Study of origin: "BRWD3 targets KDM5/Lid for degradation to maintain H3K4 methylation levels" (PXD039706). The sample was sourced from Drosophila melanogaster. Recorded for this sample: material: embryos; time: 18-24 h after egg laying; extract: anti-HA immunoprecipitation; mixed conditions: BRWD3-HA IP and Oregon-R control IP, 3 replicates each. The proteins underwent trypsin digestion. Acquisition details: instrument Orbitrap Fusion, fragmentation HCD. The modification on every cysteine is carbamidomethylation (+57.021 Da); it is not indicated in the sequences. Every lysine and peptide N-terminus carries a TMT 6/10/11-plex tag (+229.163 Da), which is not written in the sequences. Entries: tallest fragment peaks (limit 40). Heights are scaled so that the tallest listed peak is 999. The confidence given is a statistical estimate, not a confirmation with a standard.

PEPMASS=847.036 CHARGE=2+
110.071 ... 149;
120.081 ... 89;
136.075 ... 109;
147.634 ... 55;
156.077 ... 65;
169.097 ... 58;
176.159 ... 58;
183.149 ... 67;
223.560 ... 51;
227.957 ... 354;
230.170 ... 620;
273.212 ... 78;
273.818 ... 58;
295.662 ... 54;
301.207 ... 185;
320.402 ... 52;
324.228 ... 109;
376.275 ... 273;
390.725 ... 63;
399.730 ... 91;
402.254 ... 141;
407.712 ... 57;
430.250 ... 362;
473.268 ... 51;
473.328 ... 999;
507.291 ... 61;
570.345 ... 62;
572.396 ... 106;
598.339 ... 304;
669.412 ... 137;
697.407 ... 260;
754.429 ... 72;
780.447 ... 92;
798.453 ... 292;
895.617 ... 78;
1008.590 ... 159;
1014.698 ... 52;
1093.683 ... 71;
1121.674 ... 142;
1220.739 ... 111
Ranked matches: {"AEPAVTPLLVPK": "99%"}
Calculated mass: 1692.0591 Da
Intensity explained: 74%
Bonds covered: 9 of 11
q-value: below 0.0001
From protein: Serine/threonine-protein kinase par-1 (KP78a, Q9VGP9)
Order not fixed by the main ion series: P3-A4, P7-L8
Annotation:
169.097 → internal PA
230.170 → tag ion
273.212 → a1
301.207 → b1
324.228 → internal PLL
376.275 → y1
402.254 → a2
430.250 → b2
473.328 → y2
570.345 → a4
572.396 → y3
598.339 → b4
669.412 → a5
697.407 → b5
780.447 → b6-H2O
798.453 → b6
895.617 → y6
1008.590 → b8
1093.683 → a9
1121.674 → b9
1220.739 → b10